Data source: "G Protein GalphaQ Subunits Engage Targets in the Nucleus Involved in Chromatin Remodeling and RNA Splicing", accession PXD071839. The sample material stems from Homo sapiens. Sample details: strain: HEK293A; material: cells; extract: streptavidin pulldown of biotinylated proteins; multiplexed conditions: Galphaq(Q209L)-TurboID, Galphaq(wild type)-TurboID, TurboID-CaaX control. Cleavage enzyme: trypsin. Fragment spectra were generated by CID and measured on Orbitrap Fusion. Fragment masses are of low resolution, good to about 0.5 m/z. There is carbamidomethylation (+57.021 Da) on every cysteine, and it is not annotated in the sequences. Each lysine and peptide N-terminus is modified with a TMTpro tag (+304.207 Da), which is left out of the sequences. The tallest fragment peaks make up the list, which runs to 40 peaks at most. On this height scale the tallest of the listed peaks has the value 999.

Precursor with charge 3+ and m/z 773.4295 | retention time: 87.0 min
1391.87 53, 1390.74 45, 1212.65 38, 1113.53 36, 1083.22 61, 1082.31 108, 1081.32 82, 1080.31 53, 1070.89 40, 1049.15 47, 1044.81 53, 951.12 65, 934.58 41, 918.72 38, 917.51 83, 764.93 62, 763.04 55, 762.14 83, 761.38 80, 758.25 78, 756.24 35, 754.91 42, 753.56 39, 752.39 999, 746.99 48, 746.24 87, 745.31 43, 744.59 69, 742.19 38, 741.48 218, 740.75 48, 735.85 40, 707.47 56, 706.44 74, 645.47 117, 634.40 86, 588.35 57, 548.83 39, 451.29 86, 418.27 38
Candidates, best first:
1) ISSNPNPVVQM[+15.9949]SVGHK - 99%
Modifications: oxidation on M11 | Chemical formula: C88[13C]14H170N24[15N]4O30S | Calculated monoisotopic mass: 2317.2709 Da | Error: -1.8 ppm | Matched intensity: 21% | Backbone bonds with an ion: 8 of 15 | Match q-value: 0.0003 | Protein: Extended synaptotagmin-2 (ESYT2, A0FGR8) | Protein positions: 554-569 | Organism: Homo sapiens | Precursor neutral mass: 2317.267 Da | Order not fixed by the main ion series: S2-N4, P5-N6, P7-V8, Q10-V13
Explained peaks: 418.27 (b1) | 451.29 (y1) | 588.35 (y2) | 634.40 (y15^3+) | 645.47 (y3) | 706.44 (b4) | 917.51 (b6) | 934.58 (b15^2+) | 951.12 (y15^2+) | 1113.53 (b8) | 1212.65 (b9)